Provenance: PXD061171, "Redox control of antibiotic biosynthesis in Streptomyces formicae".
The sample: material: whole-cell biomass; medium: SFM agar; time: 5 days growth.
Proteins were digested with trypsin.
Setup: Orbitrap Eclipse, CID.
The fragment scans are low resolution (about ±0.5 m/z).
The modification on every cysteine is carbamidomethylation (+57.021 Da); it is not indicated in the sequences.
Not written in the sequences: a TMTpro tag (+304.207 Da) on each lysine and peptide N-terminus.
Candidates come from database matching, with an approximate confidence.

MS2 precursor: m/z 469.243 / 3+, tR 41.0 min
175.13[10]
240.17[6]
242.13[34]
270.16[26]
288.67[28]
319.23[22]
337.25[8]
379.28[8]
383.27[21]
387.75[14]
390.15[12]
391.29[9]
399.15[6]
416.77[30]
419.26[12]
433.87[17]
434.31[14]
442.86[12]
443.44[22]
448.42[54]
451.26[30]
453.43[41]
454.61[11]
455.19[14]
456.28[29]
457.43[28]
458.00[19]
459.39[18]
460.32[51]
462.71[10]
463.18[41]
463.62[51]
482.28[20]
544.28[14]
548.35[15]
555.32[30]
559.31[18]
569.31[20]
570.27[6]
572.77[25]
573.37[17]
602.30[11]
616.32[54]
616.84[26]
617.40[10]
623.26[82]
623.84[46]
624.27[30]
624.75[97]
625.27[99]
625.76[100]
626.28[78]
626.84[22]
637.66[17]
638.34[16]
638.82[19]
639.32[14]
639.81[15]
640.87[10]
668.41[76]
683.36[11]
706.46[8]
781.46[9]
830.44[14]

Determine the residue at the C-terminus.
Arginine [R].

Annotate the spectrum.
y1 +R = 175.13, y3 +GS = 319.23, y4 +Y = 482.28, y5 +S = 569.31, y6 +N = 683.36, y7 +F = 830.44, b2^2 +RD = 288.67, b4^2 +FN = 419.26, b5^2 +S = 462.71, b6^2 +Y = 544.28, b7^2 +G = 572.77, b8^2 +S = 616.32, b2-17 = 559.31, b3-17 = 706.46, a2 = 548.35, precursor-18^3 = 463.62, y5 13C = 570.27

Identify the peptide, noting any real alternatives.
1. RDFNSYGSR: almost certain

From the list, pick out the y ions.
y1, y3, y4, y5, y6 and y7.